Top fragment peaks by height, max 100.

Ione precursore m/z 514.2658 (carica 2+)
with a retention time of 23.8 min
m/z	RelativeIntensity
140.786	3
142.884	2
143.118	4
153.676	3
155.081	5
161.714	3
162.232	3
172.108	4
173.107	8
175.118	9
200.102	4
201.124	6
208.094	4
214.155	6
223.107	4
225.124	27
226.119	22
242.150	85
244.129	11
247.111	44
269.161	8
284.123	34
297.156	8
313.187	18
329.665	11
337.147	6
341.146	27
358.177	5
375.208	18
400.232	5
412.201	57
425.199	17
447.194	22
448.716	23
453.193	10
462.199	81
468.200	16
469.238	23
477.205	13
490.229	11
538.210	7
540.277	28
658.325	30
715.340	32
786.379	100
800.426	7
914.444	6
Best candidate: IQAGPADKPM (prob. 0.99)
Elemental formula: C44H74N12O14S
Matched intensity: 60%
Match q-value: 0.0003
Observed mass: 1026.517 Da
Termini: one end was not made by the enzyme
Stretches of unproven order: P5-A6, P9-M10
Peak assignments:
155.081: GP internal
172.108: QA-CO internal
200.102: QA internal
214.155: a2
225.124: b2-NH3
226.119: AGP internal
242.150: b2
244.129: DK internal
247.111: y2
284.123: PAD internal
297.156: AGPA internal
313.187: b3
329.665: y6++
341.146: GPAD internal
358.177: y7++
375.208: y3
448.716: y9-H2O++
490.229: y4
658.325: y6
715.340: y7
786.379: y8
914.444: y9

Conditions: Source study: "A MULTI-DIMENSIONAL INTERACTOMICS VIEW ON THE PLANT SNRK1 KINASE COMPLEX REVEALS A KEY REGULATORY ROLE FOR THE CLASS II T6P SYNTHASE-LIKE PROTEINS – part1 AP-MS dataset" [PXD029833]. The material is from Arabidopsis thaliana. The sample was digested using trypsin.